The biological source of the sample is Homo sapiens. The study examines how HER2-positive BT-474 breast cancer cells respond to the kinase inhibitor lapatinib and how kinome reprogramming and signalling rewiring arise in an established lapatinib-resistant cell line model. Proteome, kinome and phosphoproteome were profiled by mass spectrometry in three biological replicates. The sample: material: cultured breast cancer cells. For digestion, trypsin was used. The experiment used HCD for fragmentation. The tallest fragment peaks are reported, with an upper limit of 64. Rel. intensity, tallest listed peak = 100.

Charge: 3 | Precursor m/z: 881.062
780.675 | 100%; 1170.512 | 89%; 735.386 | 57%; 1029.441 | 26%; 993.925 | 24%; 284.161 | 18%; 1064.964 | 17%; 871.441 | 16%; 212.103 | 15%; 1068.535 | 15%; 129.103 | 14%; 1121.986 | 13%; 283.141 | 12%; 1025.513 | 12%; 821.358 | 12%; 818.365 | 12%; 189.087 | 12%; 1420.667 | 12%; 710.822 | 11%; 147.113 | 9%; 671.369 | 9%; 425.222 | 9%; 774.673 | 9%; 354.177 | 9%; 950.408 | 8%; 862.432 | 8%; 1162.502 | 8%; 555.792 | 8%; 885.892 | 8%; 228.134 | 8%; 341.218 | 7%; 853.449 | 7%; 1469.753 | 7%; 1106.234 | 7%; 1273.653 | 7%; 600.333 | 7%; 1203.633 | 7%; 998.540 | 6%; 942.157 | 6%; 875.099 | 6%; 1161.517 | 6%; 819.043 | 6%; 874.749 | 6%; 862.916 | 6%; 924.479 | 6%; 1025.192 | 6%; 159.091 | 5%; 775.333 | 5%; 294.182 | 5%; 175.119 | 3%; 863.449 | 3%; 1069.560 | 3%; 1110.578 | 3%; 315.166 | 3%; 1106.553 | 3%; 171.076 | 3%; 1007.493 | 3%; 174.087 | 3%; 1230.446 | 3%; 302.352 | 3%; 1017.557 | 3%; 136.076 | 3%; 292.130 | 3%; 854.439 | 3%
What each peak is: 147.113 y1 +K; 294.182 y2 +F; 425.222 y3 +M; 1110.578 y9; 555.792 y9++; 821.358 y14++; 885.892 y15++ +E; 950.408 y16++ +E; 993.925 y17++ +S; 1029.441 y18++ +A; 1064.964 y19++ +A; 1121.986 y20++ +N; 1170.512 y21++ +P; 780.675 y21+++; 818.365 y22+++ +I; 189.087 b2 +TS; 129.103 y1-H2O; 171.076 b2-H2O; 284.161 b3-H2O; 283.141 internal PNA; 354.177 internal PNAA; 159.091 imm(W)
ID: TSIPNAASEEGDEDDWASNKVMFK, very high, 99%
Mods: none; Chemical formula: C112H169N29O43S; Calculated mass: 2640.1650 Da; Share of listed intensity explained: 56%; Protein: Wee1-like protein kinase (WEE1, P30291); Protein positions: 437-460; Measured neutral mass: 2640.164 Da